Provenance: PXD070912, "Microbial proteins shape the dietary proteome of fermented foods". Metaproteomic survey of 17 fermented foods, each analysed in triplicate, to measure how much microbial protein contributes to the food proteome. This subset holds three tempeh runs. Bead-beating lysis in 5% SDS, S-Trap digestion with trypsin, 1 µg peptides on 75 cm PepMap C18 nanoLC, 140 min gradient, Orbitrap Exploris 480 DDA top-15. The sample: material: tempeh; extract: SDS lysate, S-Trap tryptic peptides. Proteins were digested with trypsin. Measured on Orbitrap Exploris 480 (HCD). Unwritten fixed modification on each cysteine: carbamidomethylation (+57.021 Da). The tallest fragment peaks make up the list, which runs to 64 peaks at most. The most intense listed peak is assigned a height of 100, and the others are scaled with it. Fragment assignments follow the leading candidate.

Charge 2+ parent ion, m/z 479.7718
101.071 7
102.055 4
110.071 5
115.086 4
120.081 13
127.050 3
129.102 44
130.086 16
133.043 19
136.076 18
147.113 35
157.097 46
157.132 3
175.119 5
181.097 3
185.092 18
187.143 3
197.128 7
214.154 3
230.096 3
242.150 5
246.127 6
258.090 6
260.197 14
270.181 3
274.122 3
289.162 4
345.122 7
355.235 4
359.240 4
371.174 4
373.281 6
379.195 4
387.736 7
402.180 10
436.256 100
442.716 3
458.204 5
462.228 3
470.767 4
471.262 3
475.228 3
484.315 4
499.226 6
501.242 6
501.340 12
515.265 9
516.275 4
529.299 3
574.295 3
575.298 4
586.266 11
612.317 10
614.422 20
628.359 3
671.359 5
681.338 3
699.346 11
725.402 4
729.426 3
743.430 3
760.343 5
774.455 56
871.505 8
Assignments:
147.113	y1
260.197	y2
373.281	y3
501.340	y4
614.422	y5
774.455	y6
871.505	y7
436.256	y7++
185.092	b2
345.122	b3
458.204	b4
586.266	b5
699.346	b6
129.102	y1-H2O
130.086	y1-NH3
484.315	y4-NH3
681.338	b6-H2O
157.097	a2
470.767	precursor-H2O++
471.262	precursor-NH3++
214.154	int IQ-CO
230.096	int PC-CO
242.150	int IQ
246.127	int CI-CO
258.090	int PC
274.122	int CI
355.235	int IQI
371.174	int PCI
402.180	int CIQ
515.265	int CIQI
612.317	int PCIQI
725.402	int PCIQII
101.071	imm(Q)
133.043	imm(C(cam))
Possible peptides:
  SPCIQIIK (prob. 99%)
Elemental formula: C42H75N11O12S
Calculated mass: 957.5317 Da
Precursor mass error: -2.8 ppm
Matched intensity: 78%
Observed mass: 957.529 Da
Residues whose order the peaks leave open: none